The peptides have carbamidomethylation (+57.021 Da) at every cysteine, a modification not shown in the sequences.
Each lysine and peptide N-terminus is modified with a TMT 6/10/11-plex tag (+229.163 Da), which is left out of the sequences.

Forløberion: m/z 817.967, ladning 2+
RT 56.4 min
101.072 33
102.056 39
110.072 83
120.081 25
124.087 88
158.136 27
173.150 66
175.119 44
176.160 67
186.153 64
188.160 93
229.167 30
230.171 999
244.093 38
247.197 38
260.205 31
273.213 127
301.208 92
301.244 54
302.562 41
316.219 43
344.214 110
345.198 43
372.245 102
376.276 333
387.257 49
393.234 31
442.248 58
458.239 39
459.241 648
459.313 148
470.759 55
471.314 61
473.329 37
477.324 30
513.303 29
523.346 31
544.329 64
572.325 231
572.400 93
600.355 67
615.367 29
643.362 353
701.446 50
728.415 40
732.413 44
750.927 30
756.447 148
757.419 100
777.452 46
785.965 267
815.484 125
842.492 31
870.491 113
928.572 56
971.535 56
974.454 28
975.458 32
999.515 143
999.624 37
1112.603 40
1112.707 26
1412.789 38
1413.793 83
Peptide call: NDIAINELM(ox)K
Chance of being right: 0.99
Runners-up: none in contention
Calculated monoisotopic mass: 1633.9115 Da
Intensity explained: 62%
From protein: 26S proteasome non-ATPase regulatory subunit 7 (Psmd7, P26516)
Taxon: Mus musculus
Observed mass: 1633.919 Da
Stretches of unproven order: E7-M9
Assigned peaks:
102.056,E immonium
230.171,cleaved tag
316.219,a1
344.214,b1
376.276,y1
459.241,b2
459.313,y2-CH4SO
544.329,a3
572.325,b3
572.400,y3-CH4SO
615.367,a4
643.362,b4
701.446,y4-CH4SO
756.447,b5
785.965,prec-CH4SO²⁺
815.484,y5-CH4SO
842.492,a6
870.491,b6
928.572,y6-CH4SO

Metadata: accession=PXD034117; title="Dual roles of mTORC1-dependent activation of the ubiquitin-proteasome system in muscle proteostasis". In terms of species, the sample is from Mus musculus. Conditions of this sample: material: skeletal muscle. The enzyme used for digestion was trypsin. MS instrument: Q Exactive HF.